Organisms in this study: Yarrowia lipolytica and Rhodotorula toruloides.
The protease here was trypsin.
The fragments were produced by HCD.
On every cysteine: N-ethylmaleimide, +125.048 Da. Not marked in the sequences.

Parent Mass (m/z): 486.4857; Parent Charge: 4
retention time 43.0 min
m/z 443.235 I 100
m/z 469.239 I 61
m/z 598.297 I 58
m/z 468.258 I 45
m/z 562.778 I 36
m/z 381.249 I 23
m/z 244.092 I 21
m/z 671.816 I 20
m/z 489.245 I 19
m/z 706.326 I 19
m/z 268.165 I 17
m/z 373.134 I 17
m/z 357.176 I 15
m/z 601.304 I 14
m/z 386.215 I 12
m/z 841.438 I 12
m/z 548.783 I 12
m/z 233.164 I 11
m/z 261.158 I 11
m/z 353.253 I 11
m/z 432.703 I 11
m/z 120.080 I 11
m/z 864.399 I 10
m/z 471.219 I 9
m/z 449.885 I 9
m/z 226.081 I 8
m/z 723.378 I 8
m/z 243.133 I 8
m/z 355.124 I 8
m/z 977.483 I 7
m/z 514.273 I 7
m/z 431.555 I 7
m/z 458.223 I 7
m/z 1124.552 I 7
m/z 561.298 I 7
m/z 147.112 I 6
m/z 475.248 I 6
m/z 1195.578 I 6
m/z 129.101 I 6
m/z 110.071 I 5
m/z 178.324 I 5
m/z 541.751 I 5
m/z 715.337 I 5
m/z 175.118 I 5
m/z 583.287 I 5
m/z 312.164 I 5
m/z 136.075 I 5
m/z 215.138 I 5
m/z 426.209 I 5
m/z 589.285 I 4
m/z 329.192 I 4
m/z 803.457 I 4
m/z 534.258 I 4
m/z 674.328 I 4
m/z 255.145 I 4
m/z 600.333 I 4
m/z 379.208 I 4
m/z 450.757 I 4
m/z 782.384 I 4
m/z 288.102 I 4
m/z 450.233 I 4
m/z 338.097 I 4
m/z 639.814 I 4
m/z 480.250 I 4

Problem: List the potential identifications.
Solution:
1. IFAHEHELFAM[Oxidation]SAGGGPR, 99%

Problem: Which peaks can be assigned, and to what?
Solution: y1 = 175.118, y3 = 329.192, y4 = 386.215, y5 = 443.235, y6 = 514.273, y7 = 601.304, b2 = 261.158, b5 = 598.297, b7 = 864.399, b7^2+ = 432.703, b8 = 977.483, b8^2+ = 489.245, b9 = 1124.552, b9^2+ = 562.778, b10 = 1195.578, b11^2+ = 671.816, b12^2+ = 715.337, y2-NH3 = 255.145, y3-NH3 = 312.164, y5-NH3 = 426.209, b12-H2O^2+ = 706.326, a2 = 233.164, internal EL-CO = 215.138, internal EL = 243.133, imm. H = 110.071, imm. F = 120.080